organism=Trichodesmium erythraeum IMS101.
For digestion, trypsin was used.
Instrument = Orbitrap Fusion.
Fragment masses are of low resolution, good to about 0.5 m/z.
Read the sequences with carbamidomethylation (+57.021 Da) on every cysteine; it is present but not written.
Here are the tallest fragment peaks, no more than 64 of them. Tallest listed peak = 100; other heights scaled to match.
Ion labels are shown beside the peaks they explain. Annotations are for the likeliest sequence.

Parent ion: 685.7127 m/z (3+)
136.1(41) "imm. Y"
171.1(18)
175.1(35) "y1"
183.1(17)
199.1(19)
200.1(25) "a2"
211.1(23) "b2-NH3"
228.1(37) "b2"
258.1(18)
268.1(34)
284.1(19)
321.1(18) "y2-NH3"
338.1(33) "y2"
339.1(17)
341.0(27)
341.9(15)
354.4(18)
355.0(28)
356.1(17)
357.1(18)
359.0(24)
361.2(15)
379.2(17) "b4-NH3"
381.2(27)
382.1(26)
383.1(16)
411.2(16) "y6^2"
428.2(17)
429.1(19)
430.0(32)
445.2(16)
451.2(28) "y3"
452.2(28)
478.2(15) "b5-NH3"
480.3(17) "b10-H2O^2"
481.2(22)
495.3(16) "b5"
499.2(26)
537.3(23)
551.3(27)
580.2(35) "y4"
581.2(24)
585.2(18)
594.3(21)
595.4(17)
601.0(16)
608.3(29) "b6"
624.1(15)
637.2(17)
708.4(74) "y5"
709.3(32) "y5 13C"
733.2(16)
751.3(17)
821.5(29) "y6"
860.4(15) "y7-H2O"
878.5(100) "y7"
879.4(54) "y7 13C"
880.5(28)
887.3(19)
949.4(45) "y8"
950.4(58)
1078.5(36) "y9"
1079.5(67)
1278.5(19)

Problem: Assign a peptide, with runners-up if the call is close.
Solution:
  INPAVLVAAQEAGIQEIYR | 99%

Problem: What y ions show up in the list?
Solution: y1, y2, y3, y4, y5, y6, y7, y8 and y9.

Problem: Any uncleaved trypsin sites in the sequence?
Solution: No missed sites.